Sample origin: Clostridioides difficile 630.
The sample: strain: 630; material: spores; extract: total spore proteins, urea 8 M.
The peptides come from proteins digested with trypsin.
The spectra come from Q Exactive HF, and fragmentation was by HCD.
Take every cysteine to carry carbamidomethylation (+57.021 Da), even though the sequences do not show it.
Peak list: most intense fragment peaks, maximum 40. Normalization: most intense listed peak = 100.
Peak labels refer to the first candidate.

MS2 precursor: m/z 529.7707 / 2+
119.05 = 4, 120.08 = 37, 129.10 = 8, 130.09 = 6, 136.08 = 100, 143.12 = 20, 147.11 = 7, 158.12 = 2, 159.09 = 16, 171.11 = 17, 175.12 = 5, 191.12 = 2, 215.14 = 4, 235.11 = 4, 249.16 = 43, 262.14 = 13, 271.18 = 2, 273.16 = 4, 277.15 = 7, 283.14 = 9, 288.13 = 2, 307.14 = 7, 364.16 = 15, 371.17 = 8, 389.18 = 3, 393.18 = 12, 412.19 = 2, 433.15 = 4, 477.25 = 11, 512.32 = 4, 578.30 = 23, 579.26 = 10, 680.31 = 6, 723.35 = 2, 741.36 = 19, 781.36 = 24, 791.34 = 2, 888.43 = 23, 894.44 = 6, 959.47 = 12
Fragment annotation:
m/z 147.11: y1
m/z 307.14: y2
m/z 364.16: y3
m/z 477.25: y4
m/z 578.30: y5
m/z 741.36: y6
m/z 888.43: y7
m/z 959.47: y8
m/z 171.11: b2
m/z 129.10: y1-H2O
m/z 130.09: y1-NH3
m/z 723.35: y6-H2O
m/z 143.12: a2
m/z 215.14: int(TL)
m/z 412.19: int(FYT)
m/z 120.08: imm(F)
m/z 136.08: imm(Y)
Proposed peptides:
1) VAFYTLGCK | 99%
Precursor error: +0.2 ppm
Explained intensity: 62%
Bonds covered: 8 of 8
Taxon: Clostridioides difficile